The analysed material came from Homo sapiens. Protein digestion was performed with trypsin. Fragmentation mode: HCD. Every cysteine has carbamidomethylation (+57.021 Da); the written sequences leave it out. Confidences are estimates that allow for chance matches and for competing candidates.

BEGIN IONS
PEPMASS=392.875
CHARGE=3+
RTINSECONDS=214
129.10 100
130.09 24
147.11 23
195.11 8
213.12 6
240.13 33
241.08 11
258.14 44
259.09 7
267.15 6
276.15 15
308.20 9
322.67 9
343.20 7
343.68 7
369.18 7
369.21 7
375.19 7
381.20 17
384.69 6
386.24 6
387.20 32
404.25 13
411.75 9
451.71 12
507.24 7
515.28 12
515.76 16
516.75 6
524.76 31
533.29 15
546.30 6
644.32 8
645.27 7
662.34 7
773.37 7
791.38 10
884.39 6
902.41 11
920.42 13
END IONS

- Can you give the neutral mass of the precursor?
  It comes to 1175.603 Da, via (m/z − 1.00728) × 3.

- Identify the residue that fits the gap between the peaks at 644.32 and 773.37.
  The separation is 129.05, consistent with glutamate (E) at residue mass 129.04.

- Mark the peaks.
  y1 147.11
y2 276.15
y3 404.25
y4 533.29
y4²⁺ 267.15
y5 662.34
y6 791.38
y7 920.42
y8²⁺ 524.76
b2²⁺ 129.10
b3 386.24
b4 515.28
b4²⁺ 258.14
b5 644.32
b5²⁺ 322.67
b6 773.37
b8²⁺ 515.76
y1-NH3 130.09
y7-H2O 902.41
y7-H2O²⁺ 451.71
b3-NH3 369.21
b8-NH3²⁺ 507.24
p-NH3³⁺ 387.20
int EE-H2O 241.08
int EE 259.09

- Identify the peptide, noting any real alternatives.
  KKEEEEKEK
Est. probability: 99%
Alternatives: none

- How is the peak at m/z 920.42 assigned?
  m/z 920.42 is due to y7, that is, the last 7 residues (EEEEKEK), charge 1+.